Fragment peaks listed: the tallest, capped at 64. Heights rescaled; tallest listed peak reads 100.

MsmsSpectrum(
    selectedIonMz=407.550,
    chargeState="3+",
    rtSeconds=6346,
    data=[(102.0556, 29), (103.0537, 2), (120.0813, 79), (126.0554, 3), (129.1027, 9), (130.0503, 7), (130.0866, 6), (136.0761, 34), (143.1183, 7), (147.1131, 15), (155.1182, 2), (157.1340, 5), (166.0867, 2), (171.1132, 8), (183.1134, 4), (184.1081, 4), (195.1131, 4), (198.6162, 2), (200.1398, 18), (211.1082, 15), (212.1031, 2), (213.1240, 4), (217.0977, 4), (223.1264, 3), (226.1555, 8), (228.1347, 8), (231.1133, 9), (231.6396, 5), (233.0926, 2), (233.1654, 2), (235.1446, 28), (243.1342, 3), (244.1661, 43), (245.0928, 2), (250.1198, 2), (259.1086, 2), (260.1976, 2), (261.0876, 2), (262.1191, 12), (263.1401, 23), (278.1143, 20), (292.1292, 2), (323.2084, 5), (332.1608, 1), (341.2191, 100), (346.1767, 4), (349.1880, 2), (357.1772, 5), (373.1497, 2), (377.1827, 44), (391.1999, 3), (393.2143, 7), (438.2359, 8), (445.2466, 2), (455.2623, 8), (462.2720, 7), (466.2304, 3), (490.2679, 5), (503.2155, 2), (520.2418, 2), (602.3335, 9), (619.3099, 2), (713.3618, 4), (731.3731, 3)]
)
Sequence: VYNIEFNPPK (99%)
PTMs: none | Formula: C58H85N13O16 | Calculated monoisotopic mass: 1219.6237 Da | Share of listed intensity explained: 81% | Cleavages seen: 8 of 9 | Protein match: GTP:AMP phosphotransferase AK3, mitochondrial (AK3, Q9UIJ7) | Species: Homo sapiens
Explained peaks:
147.1131  y1
244.1661  y2
341.2191  y3
171.1132  y3++
455.2623  y4
228.1347  y4++
602.3335  y5
731.3731  y6
263.1401  b2
377.1827  b3
490.2679  b4
619.3099  b5
129.1027  y1-H2O
130.0866  y1-NH3
226.1555  y2-H2O
323.2084  y3-H2O
438.2359  y4-NH3
713.3618  y6-H2O
235.1446  a2
349.1880  a3
462.2720  a4
184.1081  int(NP-CO)
195.1131  int(PP)
212.1031  int(NP)
243.1342  int(IE)
250.1198  int(YN-CO)
262.1191  int(FN)
278.1143  int(YN)
357.1772  int(NIE)
391.1999  int(YNI)
520.2418  int(YNIE)
102.0556  imm(E)
120.0813  imm(F)
136.0761  imm(Y)

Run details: The specimen is from Homo sapiens. Sample conditions: material: colorectal tissue, microdissected cells (FFPE); clinical group: adenoma. The proteins had been digested by trypsin. Ion dissociation was performed by HCD.